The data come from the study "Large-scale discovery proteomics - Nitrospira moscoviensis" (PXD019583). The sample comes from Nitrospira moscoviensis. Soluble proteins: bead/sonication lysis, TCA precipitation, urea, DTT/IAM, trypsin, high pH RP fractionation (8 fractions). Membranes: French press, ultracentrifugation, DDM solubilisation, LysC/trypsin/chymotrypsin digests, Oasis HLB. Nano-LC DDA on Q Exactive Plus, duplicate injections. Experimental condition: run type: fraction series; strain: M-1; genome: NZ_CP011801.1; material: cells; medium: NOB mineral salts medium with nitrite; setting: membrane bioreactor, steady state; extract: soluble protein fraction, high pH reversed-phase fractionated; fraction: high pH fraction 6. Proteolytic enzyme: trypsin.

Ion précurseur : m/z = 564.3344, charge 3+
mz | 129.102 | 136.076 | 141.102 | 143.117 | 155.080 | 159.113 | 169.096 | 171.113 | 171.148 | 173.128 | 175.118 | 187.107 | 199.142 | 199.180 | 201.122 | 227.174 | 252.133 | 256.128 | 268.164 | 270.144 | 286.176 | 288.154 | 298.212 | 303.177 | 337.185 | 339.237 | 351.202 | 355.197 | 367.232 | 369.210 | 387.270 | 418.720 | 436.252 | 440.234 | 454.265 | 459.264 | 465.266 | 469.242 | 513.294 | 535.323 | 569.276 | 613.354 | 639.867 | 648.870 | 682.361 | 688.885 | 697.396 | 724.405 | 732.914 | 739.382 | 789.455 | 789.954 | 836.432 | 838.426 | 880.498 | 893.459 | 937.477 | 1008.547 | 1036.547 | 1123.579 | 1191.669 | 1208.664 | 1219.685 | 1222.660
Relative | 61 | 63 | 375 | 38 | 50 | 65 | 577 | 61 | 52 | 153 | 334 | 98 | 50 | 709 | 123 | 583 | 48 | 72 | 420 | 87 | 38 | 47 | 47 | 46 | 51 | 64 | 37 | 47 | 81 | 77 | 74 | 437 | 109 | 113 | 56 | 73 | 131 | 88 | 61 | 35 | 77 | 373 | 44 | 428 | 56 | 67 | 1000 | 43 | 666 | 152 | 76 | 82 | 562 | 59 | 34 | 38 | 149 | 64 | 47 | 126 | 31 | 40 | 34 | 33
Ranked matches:
  LLAPATVQQRPELVR | secure
Modifications: none
Molecular formula: C75H131N23O21
Calculated mass: 1689.9890 Da
Bond coverage: 8 of 14
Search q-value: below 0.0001
Taxon: Nitrospira moscoviensis
Precursor neutral mass: 1689.981 Da
Stretches of unproven order: T6-V7, Q8-E12, L13-V14
Assigned peaks:
AP-CO internal 141.102
AP internal 169.096
y1 175.118
a2 199.180
b2 227.174
PAT-H2O internal 252.133
PAT internal 270.144
b3 298.212
y3 387.270
y12+++ 465.266
y8++ 513.294
y10++ 613.354
y11-H2O++ 639.867
y11++ 648.870
y12-NH3++ 688.885
y12++ 697.396
y13-NH3++ 724.405
y13++ 732.914
y14++ 789.455
y14++ 13C 789.954
y7-NH3 880.498
y8-NH3 1008.547
y10-NH3 1208.664
Probably mixed in: LSPAVVSVTPGLEHQR (3+), giving b2 201.122, y2 303.177, b4 369.210, y3 440.234, y4 569.276, y5 682.361, y6 739.382, y7 836.432, y8 937.477, y9 1036.547, y10 1123.579